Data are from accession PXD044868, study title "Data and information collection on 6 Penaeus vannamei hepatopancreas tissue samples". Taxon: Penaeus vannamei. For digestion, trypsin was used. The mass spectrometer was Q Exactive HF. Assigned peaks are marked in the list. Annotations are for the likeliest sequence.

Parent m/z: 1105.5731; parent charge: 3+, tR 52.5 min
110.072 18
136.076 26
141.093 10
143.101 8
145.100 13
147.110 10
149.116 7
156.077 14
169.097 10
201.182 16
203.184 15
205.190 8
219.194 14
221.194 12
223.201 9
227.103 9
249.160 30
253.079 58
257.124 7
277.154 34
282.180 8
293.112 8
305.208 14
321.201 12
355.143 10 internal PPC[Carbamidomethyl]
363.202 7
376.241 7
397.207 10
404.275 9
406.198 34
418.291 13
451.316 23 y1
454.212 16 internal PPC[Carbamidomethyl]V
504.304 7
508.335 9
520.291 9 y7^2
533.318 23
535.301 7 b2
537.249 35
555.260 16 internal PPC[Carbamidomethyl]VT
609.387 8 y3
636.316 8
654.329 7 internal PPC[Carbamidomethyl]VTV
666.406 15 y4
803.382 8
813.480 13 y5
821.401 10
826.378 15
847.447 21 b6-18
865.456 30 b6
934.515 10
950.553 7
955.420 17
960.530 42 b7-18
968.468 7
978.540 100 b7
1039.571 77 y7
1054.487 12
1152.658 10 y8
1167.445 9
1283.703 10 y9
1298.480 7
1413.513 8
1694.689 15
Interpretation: [iTRAQ8plex]-TEAGTTIPPC[Carbamidomethyl]VTVGDEVMLPEFGGTK[iTRAQ8plex] (fairly confident, 90%)
Elemental formula: C131[13C]14H236N34[15N]2O47S2
Theoretical neutral mass: 3313.7035 Da
Error: -1.8 ppm
Intensity explained: 39%
Neutral mass: 3313.697 Da
Stretches of unproven order: T1-E2, A3-T6, P8-V17, P20-E21, G24-T25